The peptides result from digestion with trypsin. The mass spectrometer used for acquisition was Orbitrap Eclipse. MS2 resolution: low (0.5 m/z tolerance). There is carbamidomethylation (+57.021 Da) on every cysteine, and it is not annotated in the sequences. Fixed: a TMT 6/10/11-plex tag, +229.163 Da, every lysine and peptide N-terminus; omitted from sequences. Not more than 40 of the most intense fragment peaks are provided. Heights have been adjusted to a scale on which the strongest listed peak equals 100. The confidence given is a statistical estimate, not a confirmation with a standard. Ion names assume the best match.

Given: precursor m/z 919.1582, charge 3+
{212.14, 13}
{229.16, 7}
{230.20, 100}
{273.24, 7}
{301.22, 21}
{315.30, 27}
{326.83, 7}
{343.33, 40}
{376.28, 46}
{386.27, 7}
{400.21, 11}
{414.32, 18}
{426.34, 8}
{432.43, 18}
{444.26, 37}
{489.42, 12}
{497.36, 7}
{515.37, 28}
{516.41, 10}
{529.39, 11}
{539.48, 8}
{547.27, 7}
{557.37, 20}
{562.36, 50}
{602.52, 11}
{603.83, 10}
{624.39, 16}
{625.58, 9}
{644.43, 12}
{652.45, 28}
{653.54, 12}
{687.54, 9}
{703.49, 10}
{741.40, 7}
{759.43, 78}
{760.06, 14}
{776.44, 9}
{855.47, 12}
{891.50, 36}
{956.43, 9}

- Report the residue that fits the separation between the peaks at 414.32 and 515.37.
  The gap is 101.05, which matches threonine (T), residue mass 101.05.

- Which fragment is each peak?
  y1 +K	376.28
y2 +L	489.42
y3 +L	602.52
y4 +T	703.49
b1 +A	301.22
b2 +I	414.32
b3 +T	515.37
b4 +H	652.45
b4^2	326.83
b6^2 +PN	432.43
b3-H2O	497.36
a1	273.24
a2	386.27
a4	624.39
b3 M+1	516.41
b4 M+1	653.54

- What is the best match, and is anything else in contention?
    AITHPNWNANTM(ox)NNDLTLLK - 99%

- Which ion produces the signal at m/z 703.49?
  The ion y4 accounts for m/z 703.49: the last 4 residues (TLLK), charge 1+.

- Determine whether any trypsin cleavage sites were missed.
  Missed sites: 0.

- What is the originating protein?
  Chymopasin (Ctrl, Q9ER05), residues 107 to 126.

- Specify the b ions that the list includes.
  b1, b2, b3, b4 and b6.